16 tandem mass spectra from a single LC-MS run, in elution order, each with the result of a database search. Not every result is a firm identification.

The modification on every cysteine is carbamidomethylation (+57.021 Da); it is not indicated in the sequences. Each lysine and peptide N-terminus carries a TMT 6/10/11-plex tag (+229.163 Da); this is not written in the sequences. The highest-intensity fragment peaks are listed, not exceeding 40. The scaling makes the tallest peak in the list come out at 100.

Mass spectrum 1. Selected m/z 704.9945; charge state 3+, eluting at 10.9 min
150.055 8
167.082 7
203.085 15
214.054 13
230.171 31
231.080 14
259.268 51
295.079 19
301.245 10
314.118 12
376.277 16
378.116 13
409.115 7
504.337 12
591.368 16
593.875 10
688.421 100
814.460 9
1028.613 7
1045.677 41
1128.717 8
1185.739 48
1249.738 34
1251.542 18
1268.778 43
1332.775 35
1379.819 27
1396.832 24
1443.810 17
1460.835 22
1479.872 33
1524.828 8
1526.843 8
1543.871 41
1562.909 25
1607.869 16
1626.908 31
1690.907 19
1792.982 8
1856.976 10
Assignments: no assignments
Top candidate: unassigned
Measured neutral mass: 2111.962 Da

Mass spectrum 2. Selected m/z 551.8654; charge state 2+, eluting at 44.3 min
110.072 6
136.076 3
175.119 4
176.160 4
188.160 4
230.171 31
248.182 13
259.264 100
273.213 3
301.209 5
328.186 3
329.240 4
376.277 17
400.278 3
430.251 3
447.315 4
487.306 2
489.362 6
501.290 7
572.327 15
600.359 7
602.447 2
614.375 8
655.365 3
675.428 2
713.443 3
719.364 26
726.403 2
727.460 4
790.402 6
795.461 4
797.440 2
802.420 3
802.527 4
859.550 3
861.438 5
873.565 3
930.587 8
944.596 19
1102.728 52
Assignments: no assignments
Top candidate: unassigned
Measured neutral mass: 1101.716 Da

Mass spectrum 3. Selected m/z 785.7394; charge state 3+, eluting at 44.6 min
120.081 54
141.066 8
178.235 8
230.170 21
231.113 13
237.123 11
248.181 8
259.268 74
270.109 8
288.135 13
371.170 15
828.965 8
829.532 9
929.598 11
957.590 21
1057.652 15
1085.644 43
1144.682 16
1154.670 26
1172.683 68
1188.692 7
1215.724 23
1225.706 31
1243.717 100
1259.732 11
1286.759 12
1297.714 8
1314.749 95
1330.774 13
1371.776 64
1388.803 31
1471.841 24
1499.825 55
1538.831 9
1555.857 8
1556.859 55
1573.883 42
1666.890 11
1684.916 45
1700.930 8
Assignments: no assignments
Top candidate: not identified
Measured neutral mass: 2354.196 Da

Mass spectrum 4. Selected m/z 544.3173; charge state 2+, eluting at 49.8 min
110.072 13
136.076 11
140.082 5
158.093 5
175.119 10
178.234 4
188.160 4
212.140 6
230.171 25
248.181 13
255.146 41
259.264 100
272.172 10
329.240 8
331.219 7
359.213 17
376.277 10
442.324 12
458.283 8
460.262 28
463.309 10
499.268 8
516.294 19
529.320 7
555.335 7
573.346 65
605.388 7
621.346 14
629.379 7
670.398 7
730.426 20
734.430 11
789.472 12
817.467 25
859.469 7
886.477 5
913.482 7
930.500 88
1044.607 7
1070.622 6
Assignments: no assignments
Top candidate: not identified
Measured neutral mass: 1086.620 Da
Several fragments fit a peptide of similar m/z: ETIPFPR (2+), giving 175.12 y1, 272.17 y2, 460.26 b2, 516.29 y4, 573.35 b3, 629.38 y5, 670.40 b4, 730.43 y6, 817.47 b5

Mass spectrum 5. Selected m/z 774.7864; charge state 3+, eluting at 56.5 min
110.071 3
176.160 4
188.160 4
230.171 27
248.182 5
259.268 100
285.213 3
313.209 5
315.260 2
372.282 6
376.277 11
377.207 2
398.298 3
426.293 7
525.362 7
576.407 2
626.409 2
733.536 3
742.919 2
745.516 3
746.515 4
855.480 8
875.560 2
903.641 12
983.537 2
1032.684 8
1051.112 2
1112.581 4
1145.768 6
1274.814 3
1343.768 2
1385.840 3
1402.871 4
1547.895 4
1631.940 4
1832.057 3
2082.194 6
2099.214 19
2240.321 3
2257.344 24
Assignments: 376.28 y1 +K, 733.54 y2 +K, 903.64 y4 +GL, 1032.68 y5 +E, 1145.77 y6 +L, 1274.81 y7 +E, 1402.87 y8 +Q, 1631.94 y10 +ND, 1832.06 y12 +VT, 377.21 b1 +M(+15.99), 1385.84 y8-NH3, 426.29 b2-CH4SO, 525.36 b3-CH4SO, 626.41 b4-CH4SO, 855.48 b6-CH4SO, 983.54 b7-CH4SO, 1112.58 b8-CH4SO, 230.17 whole tag
Top candidate: M(+15.99)IVTNDQELEGLKK picked at isotope +1
Probability: 90%
Chemical formula: C93[13C]12H180N21[15N]3O31S
Measured neutral mass: 2321.337 Da (M+1 peak)

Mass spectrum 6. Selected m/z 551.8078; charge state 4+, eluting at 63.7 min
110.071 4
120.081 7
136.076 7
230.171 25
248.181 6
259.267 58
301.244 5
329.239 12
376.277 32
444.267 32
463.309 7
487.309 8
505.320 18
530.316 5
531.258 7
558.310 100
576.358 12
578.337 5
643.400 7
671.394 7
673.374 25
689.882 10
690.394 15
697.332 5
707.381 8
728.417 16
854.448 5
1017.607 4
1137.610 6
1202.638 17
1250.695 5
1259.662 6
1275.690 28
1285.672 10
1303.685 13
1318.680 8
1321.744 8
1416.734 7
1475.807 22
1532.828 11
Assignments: 376.28 y1 +K, 487.31 b3 +LSG, 1285.67 b11, 530.32 y3-NH3, 230.17 whole tag
Top candidate: LSGVSGNVDLNQLMGNK
Probability: 60%
Measured neutral mass: 2203.202 Da

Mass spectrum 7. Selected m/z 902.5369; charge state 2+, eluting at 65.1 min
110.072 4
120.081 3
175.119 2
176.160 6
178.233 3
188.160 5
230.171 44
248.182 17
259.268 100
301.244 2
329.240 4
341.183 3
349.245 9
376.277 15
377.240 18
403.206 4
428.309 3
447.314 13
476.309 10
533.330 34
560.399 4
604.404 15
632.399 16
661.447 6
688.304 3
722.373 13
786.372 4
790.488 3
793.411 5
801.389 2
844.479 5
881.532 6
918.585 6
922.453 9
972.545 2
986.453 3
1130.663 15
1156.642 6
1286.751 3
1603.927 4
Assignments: 376.28 y1 +K, 661.45 y4 +IAT, 329.24 b1 +V, 972.55 b8, 1286.75 y11-NH3, 301.24 a1, 230.17 whole tag
Top candidate: VGDSISAINGIATK
Probability: 20%
Could also be: VVLEETSVTIQK (5%)
Measured neutral mass: 1803.059 Da

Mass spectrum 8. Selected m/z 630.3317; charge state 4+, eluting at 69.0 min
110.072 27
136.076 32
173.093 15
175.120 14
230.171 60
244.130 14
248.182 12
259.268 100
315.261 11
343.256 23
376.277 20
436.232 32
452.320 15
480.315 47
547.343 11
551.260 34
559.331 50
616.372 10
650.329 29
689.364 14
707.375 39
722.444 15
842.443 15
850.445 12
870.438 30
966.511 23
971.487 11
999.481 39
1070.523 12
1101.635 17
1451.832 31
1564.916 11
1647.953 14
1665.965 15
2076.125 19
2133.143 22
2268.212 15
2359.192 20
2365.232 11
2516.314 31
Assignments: no assignments
Top candidate: not identified
Measured neutral mass: 2517.298 Da

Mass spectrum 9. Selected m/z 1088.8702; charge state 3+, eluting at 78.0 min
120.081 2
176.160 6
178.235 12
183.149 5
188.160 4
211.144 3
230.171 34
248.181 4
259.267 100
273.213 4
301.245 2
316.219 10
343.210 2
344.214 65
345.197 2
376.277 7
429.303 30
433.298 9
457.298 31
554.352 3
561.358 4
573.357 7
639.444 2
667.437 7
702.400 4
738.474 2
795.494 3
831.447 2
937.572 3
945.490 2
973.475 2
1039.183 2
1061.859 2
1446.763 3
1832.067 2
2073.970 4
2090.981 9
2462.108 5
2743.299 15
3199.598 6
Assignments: no assignments
Top candidate: no confident match
Measured neutral mass: 3263.589 Da

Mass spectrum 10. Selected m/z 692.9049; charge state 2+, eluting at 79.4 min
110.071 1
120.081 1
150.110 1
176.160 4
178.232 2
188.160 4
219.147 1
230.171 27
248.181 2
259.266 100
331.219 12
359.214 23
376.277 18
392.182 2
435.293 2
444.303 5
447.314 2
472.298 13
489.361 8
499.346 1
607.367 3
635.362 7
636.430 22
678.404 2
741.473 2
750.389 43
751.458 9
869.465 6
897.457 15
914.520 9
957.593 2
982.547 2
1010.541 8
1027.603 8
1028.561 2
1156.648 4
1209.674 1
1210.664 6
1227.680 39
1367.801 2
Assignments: no assignments
Top candidate: no confident match
Measured neutral mass: 1383.795 Da

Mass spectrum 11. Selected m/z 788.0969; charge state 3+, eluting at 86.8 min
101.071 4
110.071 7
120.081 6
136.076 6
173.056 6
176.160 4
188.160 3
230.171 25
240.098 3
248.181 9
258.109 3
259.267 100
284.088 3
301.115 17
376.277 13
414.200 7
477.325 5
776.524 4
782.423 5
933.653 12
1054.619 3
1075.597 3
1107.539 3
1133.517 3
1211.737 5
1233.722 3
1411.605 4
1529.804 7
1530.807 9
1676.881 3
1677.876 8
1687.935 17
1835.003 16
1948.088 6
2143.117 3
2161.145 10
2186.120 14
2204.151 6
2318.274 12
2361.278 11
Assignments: no assignments
Top candidate: no peptide assigned
Measured neutral mass: 2361.269 Da

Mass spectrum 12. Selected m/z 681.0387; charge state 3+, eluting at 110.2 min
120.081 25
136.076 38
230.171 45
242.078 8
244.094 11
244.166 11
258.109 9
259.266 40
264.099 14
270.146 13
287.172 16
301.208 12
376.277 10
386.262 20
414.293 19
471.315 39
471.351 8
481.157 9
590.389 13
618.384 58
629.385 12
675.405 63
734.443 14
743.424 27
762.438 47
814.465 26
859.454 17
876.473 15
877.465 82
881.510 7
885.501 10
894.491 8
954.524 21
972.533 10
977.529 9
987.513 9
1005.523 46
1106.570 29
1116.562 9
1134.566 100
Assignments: no assignments
Top candidate: not identified
Measured neutral mass: 2040.094 Da

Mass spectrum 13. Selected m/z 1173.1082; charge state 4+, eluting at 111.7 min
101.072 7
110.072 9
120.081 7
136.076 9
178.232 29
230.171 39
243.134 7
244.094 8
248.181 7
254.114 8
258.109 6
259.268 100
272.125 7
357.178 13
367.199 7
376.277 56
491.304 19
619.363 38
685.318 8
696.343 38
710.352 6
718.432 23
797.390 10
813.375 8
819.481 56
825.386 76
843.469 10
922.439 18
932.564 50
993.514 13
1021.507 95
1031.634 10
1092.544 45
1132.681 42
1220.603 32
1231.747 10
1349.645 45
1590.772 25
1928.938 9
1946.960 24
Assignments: no assignments
Top candidate: unassigned
Measured neutral mass: 4688.404 Da

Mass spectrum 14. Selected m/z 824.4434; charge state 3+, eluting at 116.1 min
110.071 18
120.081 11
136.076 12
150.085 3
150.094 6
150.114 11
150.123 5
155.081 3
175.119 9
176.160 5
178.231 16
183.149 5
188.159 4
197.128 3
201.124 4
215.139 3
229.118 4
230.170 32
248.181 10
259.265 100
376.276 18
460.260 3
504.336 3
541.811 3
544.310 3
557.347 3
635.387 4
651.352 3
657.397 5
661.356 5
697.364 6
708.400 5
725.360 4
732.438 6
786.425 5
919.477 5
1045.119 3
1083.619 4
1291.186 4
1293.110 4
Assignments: no assignments
Top candidate: unknown
Measured neutral mass: 2470.308 Da

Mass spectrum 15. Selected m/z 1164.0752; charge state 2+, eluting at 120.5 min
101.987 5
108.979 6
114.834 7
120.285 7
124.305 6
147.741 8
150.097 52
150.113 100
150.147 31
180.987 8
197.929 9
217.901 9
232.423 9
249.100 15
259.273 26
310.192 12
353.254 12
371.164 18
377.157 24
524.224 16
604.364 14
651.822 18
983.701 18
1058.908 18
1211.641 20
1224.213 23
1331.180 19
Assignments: no assignments
Top candidate: no peptide assigned
Measured neutral mass: 2326.136 Da

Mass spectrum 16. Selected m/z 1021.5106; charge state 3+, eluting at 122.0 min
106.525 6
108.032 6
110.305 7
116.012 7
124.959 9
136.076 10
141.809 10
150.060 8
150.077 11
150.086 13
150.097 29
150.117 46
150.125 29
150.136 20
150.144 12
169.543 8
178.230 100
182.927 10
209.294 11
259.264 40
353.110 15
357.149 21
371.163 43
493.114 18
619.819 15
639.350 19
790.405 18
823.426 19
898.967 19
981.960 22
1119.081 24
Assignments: no assignments
Top candidate: unknown
Measured neutral mass: 3061.510 Da

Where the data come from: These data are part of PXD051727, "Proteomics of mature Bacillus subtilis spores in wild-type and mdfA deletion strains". Organism(s): Bacillus subtilis PY79. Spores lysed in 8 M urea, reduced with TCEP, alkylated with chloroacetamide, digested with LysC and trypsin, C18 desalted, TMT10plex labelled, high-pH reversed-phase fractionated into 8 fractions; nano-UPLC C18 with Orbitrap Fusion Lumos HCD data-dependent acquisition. Digestion enzyme: trypsin.